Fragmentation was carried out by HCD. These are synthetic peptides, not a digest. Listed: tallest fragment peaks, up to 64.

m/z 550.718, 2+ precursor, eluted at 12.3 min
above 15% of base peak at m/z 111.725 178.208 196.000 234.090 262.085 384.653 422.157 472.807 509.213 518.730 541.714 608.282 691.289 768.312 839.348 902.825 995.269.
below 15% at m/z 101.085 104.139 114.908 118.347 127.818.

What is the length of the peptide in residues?
Number of residues: 9.

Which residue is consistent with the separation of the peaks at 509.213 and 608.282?
The interval measures 99.069 and matches valine (V), residue mass 99.068.

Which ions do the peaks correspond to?
509.21 -> y4; 608.28 -> y5 +V; 768.31 -> y6 +C[Carbamidomethyl]; 839.35 -> y7 +A; 262.09 -> b2 +C[Carbamidomethyl]T; 234.09 -> a2; 541.71 -> precursor-H2O++

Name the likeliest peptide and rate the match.
C[Carbamidomethyl]TAC[Carbamidomethyl]VSC[Carbamidomethyl]SR, very strong, 99%

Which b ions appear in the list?
b2.

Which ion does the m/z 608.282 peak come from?
The ion y5 accounts for m/z 608.282: the last 5 residues (VSCSR), charge 1+.

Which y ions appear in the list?
y4, y5, y6 and y7.